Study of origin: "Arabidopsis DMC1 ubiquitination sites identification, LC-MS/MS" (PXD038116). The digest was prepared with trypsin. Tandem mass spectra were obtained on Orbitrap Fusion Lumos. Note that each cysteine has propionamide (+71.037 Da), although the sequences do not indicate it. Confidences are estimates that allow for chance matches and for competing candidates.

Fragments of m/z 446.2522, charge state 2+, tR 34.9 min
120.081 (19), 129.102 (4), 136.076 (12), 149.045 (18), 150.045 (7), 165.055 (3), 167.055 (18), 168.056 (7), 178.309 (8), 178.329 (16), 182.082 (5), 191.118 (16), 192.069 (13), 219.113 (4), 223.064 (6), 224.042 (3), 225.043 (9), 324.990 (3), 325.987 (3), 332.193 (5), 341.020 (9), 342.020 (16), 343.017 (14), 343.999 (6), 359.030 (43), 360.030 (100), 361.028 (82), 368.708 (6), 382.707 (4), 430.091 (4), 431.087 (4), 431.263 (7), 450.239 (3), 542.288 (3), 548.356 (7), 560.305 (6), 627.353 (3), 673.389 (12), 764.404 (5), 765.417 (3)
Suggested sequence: AFIEVGQK - highly likely, 90%
Elemental formula: C41H66N10O12; Calculated monoisotopic mass: 890.4862 Da; Precursor mass error: +4.1 ppm; Matched intensity: 15%; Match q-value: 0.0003; Measured neutral mass: 890.490 Da
Annotated peaks: imm F = 120.081, y1-18 = 129.102, a2 = 191.118, b2 = 219.113, b3 = 332.193, y4 = 431.263, b5-18 = 542.288, b5 = 560.305, y6 = 673.389